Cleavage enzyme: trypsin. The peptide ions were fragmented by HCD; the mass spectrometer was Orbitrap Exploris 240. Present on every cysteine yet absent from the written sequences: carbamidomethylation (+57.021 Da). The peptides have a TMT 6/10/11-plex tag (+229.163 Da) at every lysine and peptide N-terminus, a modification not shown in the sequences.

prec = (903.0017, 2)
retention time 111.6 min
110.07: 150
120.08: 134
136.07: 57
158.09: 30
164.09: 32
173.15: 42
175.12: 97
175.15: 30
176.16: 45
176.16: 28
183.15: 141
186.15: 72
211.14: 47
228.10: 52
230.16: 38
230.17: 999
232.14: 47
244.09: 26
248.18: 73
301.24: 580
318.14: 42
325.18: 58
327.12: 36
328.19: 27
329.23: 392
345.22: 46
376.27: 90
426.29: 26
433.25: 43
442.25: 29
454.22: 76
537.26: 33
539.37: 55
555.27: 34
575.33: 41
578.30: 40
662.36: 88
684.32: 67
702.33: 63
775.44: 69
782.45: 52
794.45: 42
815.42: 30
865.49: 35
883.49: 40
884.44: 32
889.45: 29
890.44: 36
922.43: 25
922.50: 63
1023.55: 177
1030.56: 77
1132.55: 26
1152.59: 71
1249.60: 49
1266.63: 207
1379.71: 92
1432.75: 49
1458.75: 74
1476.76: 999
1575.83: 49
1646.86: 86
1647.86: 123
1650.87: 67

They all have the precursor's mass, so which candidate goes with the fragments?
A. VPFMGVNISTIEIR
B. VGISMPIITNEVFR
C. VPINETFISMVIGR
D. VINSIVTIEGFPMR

C

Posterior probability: 99%
Matched peaks:
1476.76	y13
230.17	whole tag
301.24	a1
329.23	b1
1266.63	y11
1023.55	y9
183.15	int PI-CO
120.08	Imm-F
175.12	y1
1379.71	y12
662.36	y6
1030.56	b7
454.22	int PINE
1458.75	y13-H2O
1152.59	y10
775.44	y7
922.50	y8
702.33	int PINETF
325.18	int PIN
539.37	b3
782.45	b5
1249.60	y11-NH3
232.14	y2
211.14	int PI
345.22	y3
318.14	int SMV
575.33	y5
883.49	b6
865.49	b6-H2O
555.27	int PINET
158.09	y1-NH3
328.19	y3-NH3
244.09	int NE
426.29	b2